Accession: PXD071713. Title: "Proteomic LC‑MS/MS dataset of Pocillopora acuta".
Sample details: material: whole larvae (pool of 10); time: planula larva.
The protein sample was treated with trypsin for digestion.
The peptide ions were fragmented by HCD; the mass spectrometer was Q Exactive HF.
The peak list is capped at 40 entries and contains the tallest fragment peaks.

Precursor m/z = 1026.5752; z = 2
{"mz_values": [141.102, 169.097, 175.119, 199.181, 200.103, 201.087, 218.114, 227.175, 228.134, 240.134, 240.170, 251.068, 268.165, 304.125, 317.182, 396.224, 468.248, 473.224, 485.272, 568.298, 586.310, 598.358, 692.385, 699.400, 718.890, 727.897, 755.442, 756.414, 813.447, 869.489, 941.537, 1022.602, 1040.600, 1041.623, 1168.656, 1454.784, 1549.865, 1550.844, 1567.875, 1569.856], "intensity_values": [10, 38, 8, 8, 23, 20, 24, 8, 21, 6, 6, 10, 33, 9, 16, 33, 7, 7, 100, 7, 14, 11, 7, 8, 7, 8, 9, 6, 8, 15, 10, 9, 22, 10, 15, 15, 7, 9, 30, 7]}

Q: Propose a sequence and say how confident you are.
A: {"LLTEEINKVQTGGALPAVQA": "confident"}

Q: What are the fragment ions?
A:
141.102: int(PA-CO)
169.097: int(PA)
199.181: a2
200.103: y2-H2O
201.087: y2-NH3
218.114: y2
227.175: b2
228.134: int(IN)
268.165: int(PAV)
317.182: y3
396.224: int(PAVQ)
468.248: y5-NH3
473.224: int(LTEE)
485.272: y5
568.298: b5-H2O
586.310: b5
598.358: y6
692.385: b13²⁺
699.400: b6
718.890: b14-H2O²⁺
727.897: b14²⁺
813.447: b7
941.537: b8
1022.602: b9-H2O
1040.600: b9
1168.656: b10
1454.784: b14
1549.865: b15-H2O
1550.844: b15-NH3
1567.875: b15

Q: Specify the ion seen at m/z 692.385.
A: The signal at m/z 692.385 is annotated b13²⁺: the first 13 residues (LLTEEINKVQTGG), charge 2+.

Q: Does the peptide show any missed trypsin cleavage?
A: The chain stayed uncut after K8, which makes 1.

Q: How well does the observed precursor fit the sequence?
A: Expected m/z 1026.5704; deviation +4.7 ppm.

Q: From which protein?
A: K Homology domain-containing protein (pdam_00024263, A0A3M6U2R4, Pocillopora damicornis), residues 81 to 100; the same sequence is also encoded elsewhere (other genes: 1).